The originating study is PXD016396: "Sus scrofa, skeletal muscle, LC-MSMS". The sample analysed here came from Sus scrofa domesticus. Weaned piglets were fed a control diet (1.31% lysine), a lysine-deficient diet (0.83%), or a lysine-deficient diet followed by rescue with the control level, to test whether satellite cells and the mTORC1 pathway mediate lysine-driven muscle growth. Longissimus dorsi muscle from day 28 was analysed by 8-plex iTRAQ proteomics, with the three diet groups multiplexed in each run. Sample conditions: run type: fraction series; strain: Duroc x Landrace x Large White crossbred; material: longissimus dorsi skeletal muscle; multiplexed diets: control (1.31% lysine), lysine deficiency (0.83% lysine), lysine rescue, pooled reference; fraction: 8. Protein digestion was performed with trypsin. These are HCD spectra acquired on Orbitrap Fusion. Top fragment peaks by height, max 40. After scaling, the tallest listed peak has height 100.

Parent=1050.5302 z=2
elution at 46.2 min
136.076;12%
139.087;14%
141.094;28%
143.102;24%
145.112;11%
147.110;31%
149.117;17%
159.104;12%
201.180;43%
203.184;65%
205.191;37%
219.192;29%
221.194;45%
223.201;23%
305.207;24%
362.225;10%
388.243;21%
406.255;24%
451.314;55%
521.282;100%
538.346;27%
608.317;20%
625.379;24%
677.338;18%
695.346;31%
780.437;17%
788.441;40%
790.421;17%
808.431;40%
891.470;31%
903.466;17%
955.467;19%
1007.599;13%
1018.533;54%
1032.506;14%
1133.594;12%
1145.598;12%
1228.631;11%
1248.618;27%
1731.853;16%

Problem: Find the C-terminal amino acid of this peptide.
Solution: Lysine, written K.

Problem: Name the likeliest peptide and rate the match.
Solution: (itraq8)-TDSSLM(ox)LEDYSSK(itraq8) [secure]

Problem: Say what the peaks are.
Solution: 451.314 = y1, 538.346 = y2, 625.379 = y3, 788.441 = y4, 903.466 = y5, 1032.506 = y6, 1145.598 = y7, 406.255 = b1, 521.282 = b2, 608.317 = b3, 695.346 = b4, 808.431 = b5, 955.467 = b6, 1228.631 = y8-CH4SO, 677.338 = b4-H2O, 790.421 = b5-H2O, 891.470 = b6-CH4SO, 1133.594 = b8-CH4SO, 1248.618 = b9-CH4SO, 780.437 = a5, 1018.533 = parent-CH4SO²⁺, 136.076 = Imm-Y

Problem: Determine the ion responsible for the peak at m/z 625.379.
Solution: Peak m/z 625.379 -> y3: the last 3 residues (SSK), charge 1+.

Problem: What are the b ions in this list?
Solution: b1, b2, b3, b4, b5 and b6.

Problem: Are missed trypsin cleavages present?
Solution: None.